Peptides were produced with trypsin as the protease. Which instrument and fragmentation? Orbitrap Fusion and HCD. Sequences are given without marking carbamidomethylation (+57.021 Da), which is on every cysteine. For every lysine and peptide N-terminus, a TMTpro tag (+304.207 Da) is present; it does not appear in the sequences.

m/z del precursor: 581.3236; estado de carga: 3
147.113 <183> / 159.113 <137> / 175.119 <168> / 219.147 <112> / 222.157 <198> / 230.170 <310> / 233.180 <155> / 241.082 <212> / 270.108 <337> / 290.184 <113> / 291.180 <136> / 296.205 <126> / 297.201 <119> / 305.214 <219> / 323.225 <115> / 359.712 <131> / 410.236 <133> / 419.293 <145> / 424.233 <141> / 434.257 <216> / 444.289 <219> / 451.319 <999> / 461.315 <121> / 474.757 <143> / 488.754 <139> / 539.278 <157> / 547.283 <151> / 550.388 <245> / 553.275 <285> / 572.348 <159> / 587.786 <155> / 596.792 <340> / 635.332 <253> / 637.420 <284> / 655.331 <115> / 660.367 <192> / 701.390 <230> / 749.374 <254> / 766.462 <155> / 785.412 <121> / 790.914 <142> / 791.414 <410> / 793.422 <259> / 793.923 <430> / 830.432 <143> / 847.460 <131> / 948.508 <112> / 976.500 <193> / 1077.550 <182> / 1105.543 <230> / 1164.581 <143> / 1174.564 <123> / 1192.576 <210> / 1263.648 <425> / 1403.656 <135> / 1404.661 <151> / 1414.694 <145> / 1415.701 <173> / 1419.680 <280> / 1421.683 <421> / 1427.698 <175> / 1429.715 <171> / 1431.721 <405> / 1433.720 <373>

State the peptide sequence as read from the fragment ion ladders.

The precursor ion (m/z 581.3236, charge 3+) has a neutral mass of 1740.949 Da.

y series, C-terminal end first, starting from the mass of water plus a proton (19.018):
y1 451.319: +432.301 = K(+304.21)
y2 550.388: +99.069 = V
y3 637.420: +87.032 = S
y4 766.462: +129.042 = E
What is left from the last y ion to MH+: 975.49 = a gap, not read here

b series, N-terminal end first, starting from the mass of a proton (1.007):
b1 461.315: +460.308 = R with the terminal +304.21
b? 847.460: +386.145 = a gap, not read here
b? 976.500: +129.040 = E
b? 1105.543: +129.043 = E
b? 1192.576: +87.033 = S
From the last b ion to the whole peptide (MH+, less water): 531.37 = a mass that would fit K(+304.21) + V

That gives R[386.145 Da]EESVK; these steps do not settle the rest.

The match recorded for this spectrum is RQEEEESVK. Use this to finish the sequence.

The gap of 386.145 is QEE, calculated 386.144.
The peptide's calculated mass is 1740.950 Da.

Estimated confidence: confident, 99%
Fragment ions: y1 at 451.319, y8-18 at 1263.648, b7^2 at 596.792, b6^2 at 553.275, y3 at 637.420, y2 at 550.388, b3-17 at 701.390, b6 at 1105.543, cleaved tag at 305.214, b7 at 1192.576, b5 at 976.500, a6 at 1077.550, b2-17 at 572.348, b7-18^2 at 587.786, y4 at 766.462, a7 at 1164.581, b4-17 at 830.432, b4^2 at 424.233, b5^2 at 488.754, b4 at 847.460, b3^2 at 359.712, b7-18 at 1174.564, b1 at 461.315, a5 at 948.508